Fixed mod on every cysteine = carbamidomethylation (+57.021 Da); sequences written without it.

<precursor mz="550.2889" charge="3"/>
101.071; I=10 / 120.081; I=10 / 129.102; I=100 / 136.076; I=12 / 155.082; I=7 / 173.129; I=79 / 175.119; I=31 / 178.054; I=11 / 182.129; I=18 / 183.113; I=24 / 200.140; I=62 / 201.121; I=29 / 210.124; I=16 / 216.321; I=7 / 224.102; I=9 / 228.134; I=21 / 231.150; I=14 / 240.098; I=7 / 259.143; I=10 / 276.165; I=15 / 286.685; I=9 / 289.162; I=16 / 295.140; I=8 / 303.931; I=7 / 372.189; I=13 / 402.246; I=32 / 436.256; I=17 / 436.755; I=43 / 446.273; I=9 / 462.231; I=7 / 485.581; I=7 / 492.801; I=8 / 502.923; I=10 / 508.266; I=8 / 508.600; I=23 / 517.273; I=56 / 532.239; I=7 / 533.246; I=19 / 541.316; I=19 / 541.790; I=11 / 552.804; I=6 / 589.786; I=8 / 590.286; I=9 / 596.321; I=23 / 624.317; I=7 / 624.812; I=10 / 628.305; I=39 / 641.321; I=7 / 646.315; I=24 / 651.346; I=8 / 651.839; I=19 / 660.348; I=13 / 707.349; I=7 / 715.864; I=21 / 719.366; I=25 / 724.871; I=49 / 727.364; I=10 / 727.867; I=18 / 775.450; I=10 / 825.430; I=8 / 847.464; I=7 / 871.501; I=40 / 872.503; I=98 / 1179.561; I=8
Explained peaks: 101.07 (immonium Q); 173.13 (a2); 175.12 (y1); 183.11 (b2-18); 201.12 (b2); 462.23 (y4); 552.80 (y11^2); 596.32 (y12^2); 651.35 (y13-18^2); 651.84 (y13-17^2); 660.35 (y13^2); 715.86 (y14-18^2); 719.37 (y7); 724.87 (y14^2); 847.46 (y8)
Candidates, best first: {"SLEQSGSLKGSLSAER": "99%"}
Molecular formula: C67H117N21O27 | Calculated monoisotopic mass: 1647.8428 Da | Mass error: +1.3 ppm | Bonds covered: 8 of 15 | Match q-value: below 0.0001 | Source protein: Lambda-crystallin homolog (Cryl1, Q99KP3) | Location: 55-70 | Species: Mus musculus | Observed mass: 1647.845 Da | Order not fixed by the main ion series: S1-L2, G6-L8, G10-L12, S13-E15

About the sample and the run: Species of origin: Mus musculus. Recorded for this sample: genotype: wild type; health: healthy. Proteins were proteolysed with trypsin. Fragment spectra were generated by HCD and measured on Q Exactive HF-X.